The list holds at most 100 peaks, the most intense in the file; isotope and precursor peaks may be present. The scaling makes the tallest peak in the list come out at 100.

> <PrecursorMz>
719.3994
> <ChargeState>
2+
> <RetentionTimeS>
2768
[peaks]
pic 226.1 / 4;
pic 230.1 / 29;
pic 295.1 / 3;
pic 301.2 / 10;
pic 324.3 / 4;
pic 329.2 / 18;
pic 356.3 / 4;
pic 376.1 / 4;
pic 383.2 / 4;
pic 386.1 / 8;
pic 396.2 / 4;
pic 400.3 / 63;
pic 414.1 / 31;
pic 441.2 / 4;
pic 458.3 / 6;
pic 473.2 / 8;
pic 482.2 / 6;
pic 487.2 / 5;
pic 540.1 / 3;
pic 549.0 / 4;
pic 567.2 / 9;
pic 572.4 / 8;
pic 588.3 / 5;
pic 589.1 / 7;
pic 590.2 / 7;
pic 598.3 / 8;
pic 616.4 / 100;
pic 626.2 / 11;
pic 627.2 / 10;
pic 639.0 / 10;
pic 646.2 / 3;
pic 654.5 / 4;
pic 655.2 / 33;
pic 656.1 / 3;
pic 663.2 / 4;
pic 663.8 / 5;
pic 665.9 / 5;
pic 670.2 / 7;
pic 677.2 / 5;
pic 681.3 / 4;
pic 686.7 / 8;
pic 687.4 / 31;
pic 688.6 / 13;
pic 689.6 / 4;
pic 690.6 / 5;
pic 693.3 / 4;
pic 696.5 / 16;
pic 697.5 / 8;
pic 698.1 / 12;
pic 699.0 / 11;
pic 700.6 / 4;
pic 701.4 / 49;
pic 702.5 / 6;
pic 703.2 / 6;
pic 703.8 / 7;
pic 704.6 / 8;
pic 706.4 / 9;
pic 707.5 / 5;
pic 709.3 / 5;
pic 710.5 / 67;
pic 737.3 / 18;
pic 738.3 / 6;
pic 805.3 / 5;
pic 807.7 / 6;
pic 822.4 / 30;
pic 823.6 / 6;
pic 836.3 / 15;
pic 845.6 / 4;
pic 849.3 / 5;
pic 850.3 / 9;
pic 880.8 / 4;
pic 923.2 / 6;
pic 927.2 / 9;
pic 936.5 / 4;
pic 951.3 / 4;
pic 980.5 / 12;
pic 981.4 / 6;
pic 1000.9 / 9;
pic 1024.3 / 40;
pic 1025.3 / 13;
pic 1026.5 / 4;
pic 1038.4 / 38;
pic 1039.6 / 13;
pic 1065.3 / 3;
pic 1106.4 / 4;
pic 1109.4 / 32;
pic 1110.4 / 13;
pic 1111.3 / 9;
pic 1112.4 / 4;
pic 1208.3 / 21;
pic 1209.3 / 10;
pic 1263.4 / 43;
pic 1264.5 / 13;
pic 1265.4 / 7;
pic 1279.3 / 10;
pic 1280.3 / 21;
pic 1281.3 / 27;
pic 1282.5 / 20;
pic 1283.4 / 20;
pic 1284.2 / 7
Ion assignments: 616.4 b4 | 710.5 parent-H2O++ | 400.3 y3 or b2 | 1263.4 b10 | 1038.4 y9 | 1109.4 y10 | 822.4 y7 | 329.2 b1 | 1110.4 y10 isotope | 1264.5 b10 isotope | 1039.6 y9 isotope | 626.2 y5 | 301.2 a1 | 706.4 y6-NH3 | 598.3 b4-H2O | 823.6 y7 isotope | 707.5 y6-NH3 isotope | 487.2 b3 | 588.3 a4
Suggested sequence: [TMT6plex]-VASEVPPEPQR [0.98]
Modified residues: a TMT 6/10/11-plex tag on the N-terminus
Elemental formula: C60[13C]4H105N16[15N]O20
Precursor mass error: +1.1 ppm
Share of listed intensity explained: 38%
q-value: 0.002
Observed mass: 1436.784 Da
Residues whose order the peaks leave open: V5-P6, P7-Q10

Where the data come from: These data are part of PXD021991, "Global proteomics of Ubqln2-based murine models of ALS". Organisms in this study: Homo sapiens and Mus musculus. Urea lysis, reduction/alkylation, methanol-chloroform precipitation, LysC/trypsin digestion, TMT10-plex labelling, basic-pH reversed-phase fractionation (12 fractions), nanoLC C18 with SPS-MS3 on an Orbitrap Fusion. Conditions of this sample: material: hippocampus; tmt channels: Ubqln2 knockout and wild type littermates mixed; method: TMT10-plex SPS-MS3, Orbitrap Fusion; fraction: 7. enzyme=trypsin. Fragmentation type: CID. Fragments were measured at unit resolution, so match them within 0.5 m/z.